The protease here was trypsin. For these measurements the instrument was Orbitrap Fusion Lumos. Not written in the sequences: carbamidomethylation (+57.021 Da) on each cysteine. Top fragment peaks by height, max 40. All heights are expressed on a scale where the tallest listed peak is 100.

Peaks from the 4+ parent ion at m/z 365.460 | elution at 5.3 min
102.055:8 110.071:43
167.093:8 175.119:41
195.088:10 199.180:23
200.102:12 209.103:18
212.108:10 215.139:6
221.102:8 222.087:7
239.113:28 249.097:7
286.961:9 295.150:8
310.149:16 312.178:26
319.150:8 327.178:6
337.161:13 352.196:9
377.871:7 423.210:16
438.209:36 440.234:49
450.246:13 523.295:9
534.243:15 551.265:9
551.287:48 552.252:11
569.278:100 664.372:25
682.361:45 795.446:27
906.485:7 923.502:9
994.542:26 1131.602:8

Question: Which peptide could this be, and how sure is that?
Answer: IIAHTQLLEQHR - 0.99

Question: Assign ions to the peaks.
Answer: 102.055 immonium E; 110.071 immonium H; 175.119 y1; 199.180 a2; 209.103 internal-AH; 212.108 y3-NH3++; 221.102 internal-HT-H2O; 239.113 internal-HT; 295.150 y2-NH3; 310.149 internal-AHT; 312.178 y2; 423.210 y3-NH3; 438.209 internal-AHTQ; 440.234 y3; 551.265 y4-H2O; 552.252 y4-NH3; 569.278 y4; 664.372 b6; 682.361 y5; 795.446 y6; 906.485 y7-NH3; 923.502 y7

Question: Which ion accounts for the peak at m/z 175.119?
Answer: What appears at m/z 175.119 is y1, namely the last residue (R), charge 1+.

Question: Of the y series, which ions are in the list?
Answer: y1, y2, y3, y4, y5, y6 and y7.

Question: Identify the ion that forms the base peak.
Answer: It is y4 at m/z 569.278: the last 4 residues (EQHR), charge 1+.

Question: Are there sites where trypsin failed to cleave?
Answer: The peptide contains none.